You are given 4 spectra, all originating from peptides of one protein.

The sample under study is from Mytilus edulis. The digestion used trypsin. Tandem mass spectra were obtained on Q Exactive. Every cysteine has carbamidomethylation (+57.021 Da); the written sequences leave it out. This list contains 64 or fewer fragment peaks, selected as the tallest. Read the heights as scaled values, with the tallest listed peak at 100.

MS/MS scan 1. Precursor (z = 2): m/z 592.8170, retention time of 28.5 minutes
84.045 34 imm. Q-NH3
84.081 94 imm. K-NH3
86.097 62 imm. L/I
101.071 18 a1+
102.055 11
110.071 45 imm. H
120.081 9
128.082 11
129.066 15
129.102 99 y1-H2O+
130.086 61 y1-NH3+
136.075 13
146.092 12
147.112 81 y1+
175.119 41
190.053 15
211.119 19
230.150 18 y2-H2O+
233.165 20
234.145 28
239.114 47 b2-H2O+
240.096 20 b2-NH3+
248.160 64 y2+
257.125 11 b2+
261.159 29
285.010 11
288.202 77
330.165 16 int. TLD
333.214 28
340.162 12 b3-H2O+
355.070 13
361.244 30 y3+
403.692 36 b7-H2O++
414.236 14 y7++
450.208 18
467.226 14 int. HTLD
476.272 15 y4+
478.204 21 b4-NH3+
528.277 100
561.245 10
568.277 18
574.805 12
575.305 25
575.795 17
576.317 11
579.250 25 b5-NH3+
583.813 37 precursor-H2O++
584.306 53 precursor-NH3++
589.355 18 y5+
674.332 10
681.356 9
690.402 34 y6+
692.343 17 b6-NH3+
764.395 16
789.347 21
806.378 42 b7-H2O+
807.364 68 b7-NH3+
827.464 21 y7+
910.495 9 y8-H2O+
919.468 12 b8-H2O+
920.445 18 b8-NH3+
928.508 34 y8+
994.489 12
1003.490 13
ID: QQTHTLDLTK
How sure: 99%

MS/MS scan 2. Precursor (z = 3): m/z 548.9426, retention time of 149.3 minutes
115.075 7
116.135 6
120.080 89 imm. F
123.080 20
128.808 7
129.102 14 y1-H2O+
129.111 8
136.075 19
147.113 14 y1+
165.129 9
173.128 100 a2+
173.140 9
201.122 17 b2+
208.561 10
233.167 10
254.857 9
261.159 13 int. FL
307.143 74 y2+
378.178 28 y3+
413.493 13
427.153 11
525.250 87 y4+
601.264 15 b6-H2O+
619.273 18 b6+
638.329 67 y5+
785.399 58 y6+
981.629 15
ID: TVMESALQFLFACK
How sure: 99%

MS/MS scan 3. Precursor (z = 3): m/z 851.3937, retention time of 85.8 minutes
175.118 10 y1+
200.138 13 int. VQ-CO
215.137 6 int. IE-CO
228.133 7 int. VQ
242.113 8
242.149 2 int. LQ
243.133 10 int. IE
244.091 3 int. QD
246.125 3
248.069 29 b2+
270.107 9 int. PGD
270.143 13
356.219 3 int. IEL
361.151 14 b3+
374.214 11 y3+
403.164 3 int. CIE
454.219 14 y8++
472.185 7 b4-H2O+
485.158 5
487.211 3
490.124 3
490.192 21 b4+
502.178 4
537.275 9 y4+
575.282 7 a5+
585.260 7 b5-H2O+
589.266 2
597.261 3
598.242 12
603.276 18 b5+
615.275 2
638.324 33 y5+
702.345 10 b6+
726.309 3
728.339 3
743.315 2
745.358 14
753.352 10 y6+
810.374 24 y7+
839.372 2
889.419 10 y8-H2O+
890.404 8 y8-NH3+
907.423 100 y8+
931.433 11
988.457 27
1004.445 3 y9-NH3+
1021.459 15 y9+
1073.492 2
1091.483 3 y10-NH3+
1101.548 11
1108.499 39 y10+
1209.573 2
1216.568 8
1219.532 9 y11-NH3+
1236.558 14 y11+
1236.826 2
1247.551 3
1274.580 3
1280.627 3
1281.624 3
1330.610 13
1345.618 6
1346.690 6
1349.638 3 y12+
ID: SCIELVQDSGNLQSNPGDTYAQR
How sure: 99%

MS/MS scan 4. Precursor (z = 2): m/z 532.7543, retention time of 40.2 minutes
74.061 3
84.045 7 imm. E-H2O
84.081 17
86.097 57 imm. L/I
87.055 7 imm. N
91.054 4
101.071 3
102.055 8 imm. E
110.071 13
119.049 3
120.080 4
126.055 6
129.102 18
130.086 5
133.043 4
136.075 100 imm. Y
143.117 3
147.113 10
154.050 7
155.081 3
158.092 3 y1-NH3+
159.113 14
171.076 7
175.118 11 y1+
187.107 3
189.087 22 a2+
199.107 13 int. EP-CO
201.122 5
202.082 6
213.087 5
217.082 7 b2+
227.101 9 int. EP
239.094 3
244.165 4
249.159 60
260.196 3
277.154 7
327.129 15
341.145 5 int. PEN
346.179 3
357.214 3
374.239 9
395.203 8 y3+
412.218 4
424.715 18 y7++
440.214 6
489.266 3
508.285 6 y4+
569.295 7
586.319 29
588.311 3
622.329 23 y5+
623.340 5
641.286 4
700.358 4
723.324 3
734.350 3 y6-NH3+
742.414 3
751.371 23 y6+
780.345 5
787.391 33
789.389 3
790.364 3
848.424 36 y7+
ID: SEPENLGYR
How sure: 99%

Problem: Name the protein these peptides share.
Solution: TLN (MEDL_3170, A0A8S3PY79).

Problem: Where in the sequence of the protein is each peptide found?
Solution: SEPENLGYR (107-115), QQTHTLDLTK (142-151), TVMESALQFLFACK (152-165), SCIELVQDSGNLQSNPGDTYAQR (310-332).

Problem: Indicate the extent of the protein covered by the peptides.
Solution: 56 of 977 amino acid residues (6%).